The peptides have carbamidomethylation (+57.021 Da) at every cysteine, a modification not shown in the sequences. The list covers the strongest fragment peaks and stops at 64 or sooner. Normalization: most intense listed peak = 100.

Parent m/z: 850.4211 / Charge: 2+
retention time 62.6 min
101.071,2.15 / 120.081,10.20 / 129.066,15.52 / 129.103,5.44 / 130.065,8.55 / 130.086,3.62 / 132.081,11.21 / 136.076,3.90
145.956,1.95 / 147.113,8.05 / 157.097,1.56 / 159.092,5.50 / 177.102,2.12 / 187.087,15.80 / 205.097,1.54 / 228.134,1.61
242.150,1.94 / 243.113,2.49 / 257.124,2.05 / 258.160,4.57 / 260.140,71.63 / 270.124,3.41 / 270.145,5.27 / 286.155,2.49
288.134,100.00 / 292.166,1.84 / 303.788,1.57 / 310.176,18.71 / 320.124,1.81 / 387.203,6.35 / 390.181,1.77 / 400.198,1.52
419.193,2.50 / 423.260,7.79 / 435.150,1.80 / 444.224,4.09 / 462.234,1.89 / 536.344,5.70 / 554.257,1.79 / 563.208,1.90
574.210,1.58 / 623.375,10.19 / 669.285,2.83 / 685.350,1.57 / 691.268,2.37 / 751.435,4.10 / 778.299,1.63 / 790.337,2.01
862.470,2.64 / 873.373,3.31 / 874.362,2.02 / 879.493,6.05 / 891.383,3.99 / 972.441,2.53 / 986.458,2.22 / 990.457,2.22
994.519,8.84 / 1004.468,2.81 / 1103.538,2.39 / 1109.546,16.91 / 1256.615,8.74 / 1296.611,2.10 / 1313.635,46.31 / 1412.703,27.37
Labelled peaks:
| m/z | ion |
|---|---|
| 147.113 | y1 +K |
| 310.176 | y2 +Y |
| 423.260 | y3 +I |
| 536.344 | y4 +L |
| 623.375 | y5 +S |
| 751.435 | y6 +Q |
| 879.493 | y7 +Q |
| 994.519 | y8 +D |
| 1109.546 | y9 +D |
| 1256.615 | y10 +F |
| 1313.635 | y11 +G |
| 1412.703 | y12 +V |
| 288.134 | b2 +TW |
| 387.203 | b3 +V |
| 444.224 | b4 +G |
| 129.103 | y1-H2O |
| 130.086 | y1-NH3 |
| 292.166 | y2-H2O |
| 862.470 | y7-NH3 |
| 1296.611 | y11-NH3 |
| 270.124 | b2-H2O |
| 260.140 | a2 |
| 157.097 | VG internal |
| 177.102 | GF-CO internal |
| 205.097 | GF internal |
| 257.124 | QQ internal |
| 258.160 | WV-CO internal |
| 286.155 | WV internal |
| 320.124 | GFD internal |
| 419.193 | VGFD internal |
| 435.150 | GFDD internal |
| 101.071 | imm Q |
| 120.081 | imm F |
| 136.076 | imm Y |
| 159.092 | imm W |
Match: TWVGFDDQQSLIYK
Certainty: 99%
Other candidates: none
Molecular formula: C79H114N18O24; Theoretical neutral mass: 1698.8253 Da; Mass error: +1.4 ppm; Matched intensity: 79%; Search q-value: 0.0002; Observed mass: 1698.828 Da

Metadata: The sample derives from Actinia fragacea. Proteome survey of the sea anemone Actinia fragacea, comparing the venomous nematocyst extract with four tissues (acrorhagi, tentacles, mesenteric filaments, column) and mucus secretion. Nematocysts were isolated from pooled tentacles of specimen batches, and tissues and mucus were dissected from three specimens, to catalogue toxins, antimicrobial peptides and other bioactive proteins. The sample: extract: SDT buffer protein extract, trypsin digest. Proteins were cut into peptides with trypsin. Instrument: Q Exactive HF, HCD.